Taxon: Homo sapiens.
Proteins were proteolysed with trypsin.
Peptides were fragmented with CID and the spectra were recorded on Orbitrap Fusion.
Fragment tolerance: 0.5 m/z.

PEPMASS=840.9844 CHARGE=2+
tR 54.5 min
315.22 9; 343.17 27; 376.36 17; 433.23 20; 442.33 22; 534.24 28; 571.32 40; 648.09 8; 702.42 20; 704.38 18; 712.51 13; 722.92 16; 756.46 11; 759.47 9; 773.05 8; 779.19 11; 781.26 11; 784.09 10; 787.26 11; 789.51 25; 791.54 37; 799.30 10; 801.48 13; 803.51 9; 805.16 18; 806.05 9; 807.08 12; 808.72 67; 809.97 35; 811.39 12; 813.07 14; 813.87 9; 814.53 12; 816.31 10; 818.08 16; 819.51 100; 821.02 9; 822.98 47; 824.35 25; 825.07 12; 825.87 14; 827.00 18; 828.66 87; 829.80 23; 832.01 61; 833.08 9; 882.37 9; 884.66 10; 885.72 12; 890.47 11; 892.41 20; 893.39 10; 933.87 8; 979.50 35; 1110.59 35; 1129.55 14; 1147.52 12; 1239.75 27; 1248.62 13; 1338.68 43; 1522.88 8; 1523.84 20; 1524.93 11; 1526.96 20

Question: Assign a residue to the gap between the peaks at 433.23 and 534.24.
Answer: Measured gap 101.01 versus residue mass 101.05: a match to threonine (T).

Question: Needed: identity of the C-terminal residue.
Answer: Lysine, i.e. K.

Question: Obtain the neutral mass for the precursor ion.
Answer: A neutral mass of 1679.954 Da follows from (m/z − 1.00728) × 2.

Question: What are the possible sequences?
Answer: [TMT6plex]-IVEMSTSK[Acetyl]TGK[TMT6plex], probability 0.99

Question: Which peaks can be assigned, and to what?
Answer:
m/z 832.01: precursor-H2O^2
m/z 1338.68: y10
m/z 571.32: b3
m/z 791.54: y5
m/z 979.50: y7
m/z 1110.59: y8
m/z 534.24: y3
m/z 343.17: b1
m/z 1239.75: y9
m/z 789.51: b5
m/z 442.33: b2
m/z 702.42: b4
m/z 892.41: y6
m/z 433.23: y2
m/z 704.38: y4
m/z 376.36: y1
m/z 1129.55: b8-H2O
m/z 1248.62: b9
m/z 1147.52: b8
m/z 890.47: b6
m/z 893.39: y6 M+1
m/z 315.22: a1

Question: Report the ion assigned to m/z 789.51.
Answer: The signal at m/z 789.51 corresponds to b5, namely the first 5 residues (IVEMS), charge 1+.

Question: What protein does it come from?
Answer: Eukaryotic translation initiation factor 5A-1 (EIF5A, P63241), residues 40 to 50 (not unique: other genes encoding it, 1).

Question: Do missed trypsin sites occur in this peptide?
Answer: Zero.